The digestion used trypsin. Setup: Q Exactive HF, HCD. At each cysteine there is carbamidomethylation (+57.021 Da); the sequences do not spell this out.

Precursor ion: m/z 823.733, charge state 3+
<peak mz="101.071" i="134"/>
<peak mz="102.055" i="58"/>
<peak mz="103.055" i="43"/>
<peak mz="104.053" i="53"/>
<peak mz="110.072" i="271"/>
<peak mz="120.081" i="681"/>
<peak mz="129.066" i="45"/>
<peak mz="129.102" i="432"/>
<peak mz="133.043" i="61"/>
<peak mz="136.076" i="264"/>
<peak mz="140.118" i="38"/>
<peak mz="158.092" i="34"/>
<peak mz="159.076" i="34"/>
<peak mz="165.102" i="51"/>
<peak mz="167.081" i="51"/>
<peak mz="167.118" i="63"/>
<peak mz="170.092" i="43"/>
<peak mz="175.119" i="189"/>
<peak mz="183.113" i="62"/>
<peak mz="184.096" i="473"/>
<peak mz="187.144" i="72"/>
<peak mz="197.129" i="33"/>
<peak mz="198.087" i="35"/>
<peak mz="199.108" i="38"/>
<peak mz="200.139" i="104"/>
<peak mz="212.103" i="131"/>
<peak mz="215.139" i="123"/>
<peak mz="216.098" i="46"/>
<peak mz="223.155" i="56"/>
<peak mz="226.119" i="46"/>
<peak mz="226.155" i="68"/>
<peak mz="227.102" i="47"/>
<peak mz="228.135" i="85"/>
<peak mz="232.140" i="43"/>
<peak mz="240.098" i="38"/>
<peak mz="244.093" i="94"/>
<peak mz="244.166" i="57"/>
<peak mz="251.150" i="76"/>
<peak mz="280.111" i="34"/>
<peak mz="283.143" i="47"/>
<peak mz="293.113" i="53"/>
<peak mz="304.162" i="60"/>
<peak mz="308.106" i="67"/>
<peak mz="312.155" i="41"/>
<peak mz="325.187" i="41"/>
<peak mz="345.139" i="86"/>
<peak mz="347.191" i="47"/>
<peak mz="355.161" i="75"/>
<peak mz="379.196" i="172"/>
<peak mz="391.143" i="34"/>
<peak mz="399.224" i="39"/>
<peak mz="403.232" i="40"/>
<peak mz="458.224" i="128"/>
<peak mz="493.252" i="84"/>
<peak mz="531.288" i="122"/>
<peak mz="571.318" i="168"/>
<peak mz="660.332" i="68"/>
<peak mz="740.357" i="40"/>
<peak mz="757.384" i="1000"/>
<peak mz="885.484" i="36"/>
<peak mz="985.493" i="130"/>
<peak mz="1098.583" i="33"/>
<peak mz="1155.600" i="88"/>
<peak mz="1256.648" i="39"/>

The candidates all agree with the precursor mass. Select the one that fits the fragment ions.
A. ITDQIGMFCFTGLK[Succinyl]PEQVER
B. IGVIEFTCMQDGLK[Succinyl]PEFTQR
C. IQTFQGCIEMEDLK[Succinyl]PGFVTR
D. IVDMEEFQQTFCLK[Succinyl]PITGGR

A
The b and y ions that match come to 14 for A, 1 for B, 1 for C and 2 for D.

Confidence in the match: 90%
Matched peaks:
- y1, 175.119
- y2, 304.162
- y3, 403.232
- y4, 531.288
- y5, 660.332
- y6, 757.384
- y6^2, 379.196
- y7, 985.493
- y7^2, 493.252
- y8, 1098.583
- y9, 1155.600
- y10, 1256.648
- b2, 215.139
- b4, 458.224
- y1-NH3, 158.092
- y6-NH3, 740.357
- b2-H2O, 197.129
- b3-H2O, 312.155
- a2, 187.144
- TG internal, 159.076
- PE-CO internal, 199.108
- QV-CO internal, 200.139
- DQ-CO internal, 216.098
- PE internal, 227.102
- QV internal, 228.135
- DQ internal, 244.093
- FC-CO internal, 280.111
- FC internal, 308.106
- TDQ internal, 345.139
- PEQ internal, 355.161
- GLK[Succinyl] internal, 399.224
- imm(Q), 101.071
- imm(E), 102.055
- imm(M), 104.053
- imm(F), 120.081
- imm(C(cam)), 133.043